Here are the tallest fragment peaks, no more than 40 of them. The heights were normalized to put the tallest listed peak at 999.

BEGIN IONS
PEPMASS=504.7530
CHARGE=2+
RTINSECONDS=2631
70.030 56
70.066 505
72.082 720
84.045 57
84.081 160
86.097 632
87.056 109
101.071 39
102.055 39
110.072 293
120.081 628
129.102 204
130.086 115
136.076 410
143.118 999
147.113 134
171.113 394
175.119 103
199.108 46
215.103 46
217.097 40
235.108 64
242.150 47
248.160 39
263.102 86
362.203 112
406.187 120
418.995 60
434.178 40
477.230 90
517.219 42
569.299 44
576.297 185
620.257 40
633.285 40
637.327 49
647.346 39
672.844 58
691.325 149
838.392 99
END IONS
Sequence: AVFDVDNTK
Confidence: confident, 99%
Modifications: none
Theoretical neutral mass: 1007.4924 Da
Error: -0.9 ppm
Explained intensity: 61%
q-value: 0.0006
Neutral mass: 1007.491 Da
Fragment ions: a2 = 143.118, immonium V = 72.082, immonium F = 120.081, b2 = 171.113, y1-H2O = 129.102, y5 = 576.297, immonium K-NH3 = 84.081, y6 = 691.325, y1 = 147.113, y1-NH3 = 130.086, y3 = 362.203, immonium N = 87.056, y7 = 838.392, y4 = 477.230, int(FD) = 263.102, int(FD-CO) = 235.108, int(DV) = 215.103, y2 = 248.160

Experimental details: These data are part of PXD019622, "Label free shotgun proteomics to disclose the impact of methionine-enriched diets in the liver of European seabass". This sample is of Dicentrarchus labrax origin. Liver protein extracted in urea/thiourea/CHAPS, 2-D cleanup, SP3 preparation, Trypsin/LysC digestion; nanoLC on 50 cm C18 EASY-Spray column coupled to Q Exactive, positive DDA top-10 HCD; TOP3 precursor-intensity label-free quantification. The sample: material: liver; time: 85 days of feeding. Digestion protease: trypsin. Tandem mass spectra were obtained on Q Exactive.